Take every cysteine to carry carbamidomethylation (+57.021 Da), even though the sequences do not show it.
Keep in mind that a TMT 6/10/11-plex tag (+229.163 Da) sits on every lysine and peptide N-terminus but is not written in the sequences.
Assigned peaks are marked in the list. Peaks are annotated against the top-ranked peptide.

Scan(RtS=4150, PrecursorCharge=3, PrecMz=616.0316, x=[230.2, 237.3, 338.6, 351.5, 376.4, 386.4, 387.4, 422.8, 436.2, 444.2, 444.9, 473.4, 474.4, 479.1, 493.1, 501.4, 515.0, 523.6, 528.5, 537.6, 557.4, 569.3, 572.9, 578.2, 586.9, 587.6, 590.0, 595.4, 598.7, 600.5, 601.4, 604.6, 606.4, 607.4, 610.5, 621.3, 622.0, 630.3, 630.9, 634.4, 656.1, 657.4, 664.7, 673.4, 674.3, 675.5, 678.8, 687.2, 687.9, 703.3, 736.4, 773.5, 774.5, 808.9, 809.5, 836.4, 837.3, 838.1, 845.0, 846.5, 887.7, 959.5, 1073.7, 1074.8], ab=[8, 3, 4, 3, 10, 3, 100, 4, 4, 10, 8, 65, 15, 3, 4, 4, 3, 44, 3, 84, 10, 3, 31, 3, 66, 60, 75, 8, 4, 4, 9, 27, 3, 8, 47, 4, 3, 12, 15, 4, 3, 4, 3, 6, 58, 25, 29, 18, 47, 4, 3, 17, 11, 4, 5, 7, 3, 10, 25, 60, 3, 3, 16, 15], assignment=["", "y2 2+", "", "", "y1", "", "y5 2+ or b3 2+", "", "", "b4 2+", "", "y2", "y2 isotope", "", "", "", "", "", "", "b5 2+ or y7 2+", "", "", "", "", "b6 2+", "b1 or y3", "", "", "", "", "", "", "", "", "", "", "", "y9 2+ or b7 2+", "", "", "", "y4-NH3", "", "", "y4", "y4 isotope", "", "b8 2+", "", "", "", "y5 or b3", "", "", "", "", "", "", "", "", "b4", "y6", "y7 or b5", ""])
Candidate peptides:
- KADNWVSNPK (confidence 0.99)
Mods: only the fixed ones; Calculated mass: 1845.0717 Da; Bond coverage: 4 of 9; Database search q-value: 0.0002; Protein: Ribosome production factor 1 (PAPYR_6219, A0ABQ8UI52); Residues: 7-16; Taxon: Paratrimastix pyriformis; Neutral mass: 1845.073 Da; Residues whose order the peaks leave open: K1-N4, W5-V6, S7-N8

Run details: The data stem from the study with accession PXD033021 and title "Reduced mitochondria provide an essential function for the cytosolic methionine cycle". Sample: Paratrimastix pyriformis. Recorded for this sample: material: cells; tmt channels: differential centrifugation subcellular fractions (LOPIT). The proteins were cleaved with trypsin. MS/MS on Orbitrap Fusion, fragmentation by CID. Expect fragment mass errors of up to 0.5 m/z.